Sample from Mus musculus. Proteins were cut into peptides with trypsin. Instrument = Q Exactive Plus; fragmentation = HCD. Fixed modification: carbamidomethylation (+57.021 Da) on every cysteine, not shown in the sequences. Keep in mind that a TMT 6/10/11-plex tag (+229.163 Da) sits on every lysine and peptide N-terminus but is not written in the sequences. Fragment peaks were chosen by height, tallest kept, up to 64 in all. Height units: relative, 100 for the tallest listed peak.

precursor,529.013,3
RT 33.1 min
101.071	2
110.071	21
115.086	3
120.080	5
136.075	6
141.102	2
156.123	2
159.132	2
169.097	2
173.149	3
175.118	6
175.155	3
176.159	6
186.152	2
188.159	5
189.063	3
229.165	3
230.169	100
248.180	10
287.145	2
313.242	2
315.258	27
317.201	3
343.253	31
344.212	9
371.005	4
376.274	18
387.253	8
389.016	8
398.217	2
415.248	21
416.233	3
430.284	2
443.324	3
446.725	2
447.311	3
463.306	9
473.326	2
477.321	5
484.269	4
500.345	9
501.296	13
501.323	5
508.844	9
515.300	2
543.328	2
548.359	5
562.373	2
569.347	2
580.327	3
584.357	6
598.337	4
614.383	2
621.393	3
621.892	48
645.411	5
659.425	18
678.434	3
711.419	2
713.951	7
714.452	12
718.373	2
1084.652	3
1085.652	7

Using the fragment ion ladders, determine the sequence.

A neutral mass of 1584.017 Da follows from the precursor at m/z 529.013 with charge 3+.

Here is the y series, read from the C-terminus and starting from water plus a proton (19.018):
y1 376.274: +357.256 = K(+229.16)
y2 463.306: +87.032 = S
y3 562.373: +99.067 = V
y4 659.425: +97.052 = P
Remainder from the last y ion to MH+: 925.60 = an unresolved gap

Here is the b series, read from the N-terminus and starting from a proton (1.007):
b1 343.253: +342.246 = L/I with the terminal +229.16
b3 569.347: +226.094 = perhaps E + P (order unknown)

Between the cleavages of b 569.347 and y 659.425, by the precursor mass: 357.26 = K(+229.16)

That gives L(226.094 Da)KPVSK; these steps do not settle the rest. Leu and Ile weigh the same, so both are written L.

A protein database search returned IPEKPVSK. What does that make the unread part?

PE weighs 226.095, for the gap of 226.094.
Its calculated mass is 1584.022 Da, and the precursor gives 1584.017.

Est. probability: 99%
Ions assigned:
230.169 tag ion
621.892 y7²⁺
343.253 b1
315.258 a1
659.425 y4
376.274 y1
508.844 y5²⁺
463.306 y2
584.357 int. PEK
562.373 y3
569.347 b3